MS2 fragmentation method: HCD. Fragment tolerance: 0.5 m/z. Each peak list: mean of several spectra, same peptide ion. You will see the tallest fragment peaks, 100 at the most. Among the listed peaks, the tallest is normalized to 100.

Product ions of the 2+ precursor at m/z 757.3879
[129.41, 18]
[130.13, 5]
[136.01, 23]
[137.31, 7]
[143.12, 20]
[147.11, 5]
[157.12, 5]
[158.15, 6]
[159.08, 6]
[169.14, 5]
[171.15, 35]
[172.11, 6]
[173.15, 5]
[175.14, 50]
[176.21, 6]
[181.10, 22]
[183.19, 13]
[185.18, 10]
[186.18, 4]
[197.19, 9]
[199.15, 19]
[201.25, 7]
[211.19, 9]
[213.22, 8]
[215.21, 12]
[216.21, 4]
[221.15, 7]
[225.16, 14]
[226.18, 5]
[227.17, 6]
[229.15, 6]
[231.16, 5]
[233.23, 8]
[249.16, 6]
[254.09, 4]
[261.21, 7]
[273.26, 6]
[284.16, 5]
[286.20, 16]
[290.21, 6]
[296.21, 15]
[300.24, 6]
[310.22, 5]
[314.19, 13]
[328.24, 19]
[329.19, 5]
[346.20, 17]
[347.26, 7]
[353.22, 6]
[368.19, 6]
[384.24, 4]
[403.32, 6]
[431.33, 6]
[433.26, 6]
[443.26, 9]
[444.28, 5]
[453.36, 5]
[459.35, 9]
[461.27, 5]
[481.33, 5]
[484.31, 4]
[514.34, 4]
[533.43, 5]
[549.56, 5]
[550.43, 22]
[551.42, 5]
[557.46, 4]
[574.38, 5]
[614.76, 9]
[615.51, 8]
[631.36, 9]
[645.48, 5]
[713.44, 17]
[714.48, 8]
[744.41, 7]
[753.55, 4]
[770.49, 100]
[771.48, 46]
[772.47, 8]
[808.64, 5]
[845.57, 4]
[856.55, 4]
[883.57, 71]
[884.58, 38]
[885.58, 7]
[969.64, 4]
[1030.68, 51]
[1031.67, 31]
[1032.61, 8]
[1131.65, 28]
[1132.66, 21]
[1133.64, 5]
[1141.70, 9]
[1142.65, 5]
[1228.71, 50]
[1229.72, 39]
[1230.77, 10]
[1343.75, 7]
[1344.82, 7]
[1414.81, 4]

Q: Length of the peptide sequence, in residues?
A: Its length is 13 residues.

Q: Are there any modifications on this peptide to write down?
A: No, nothing to report.

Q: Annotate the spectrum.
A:
ion	m/z
y1	175.14
y2	290.21
y3	403.32
y4	550.43
y5	713.44
y6	770.49
y7	883.57
y8	1030.68
y9	1131.65
y10	1228.71
y10^2	614.76
y11	1343.75
y12	1414.81
b2	171.15
b3	286.20
b5	484.31
b6	631.36
b7	744.41
y1-H2O	157.12
y1-NH3	158.15
y2-NH3	273.26
y4-NH3	533.43
a2	143.12
immonium Y	136.01
y4 13C	551.42
y5 13C	714.48
y6 13C	771.48
y7 13C	884.58
y8 13C	1031.67
y9 13C	1132.66
y10 13C	1229.72
y11 13C	1344.82

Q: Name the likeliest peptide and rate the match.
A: VADPTFLGYFIDR, 99%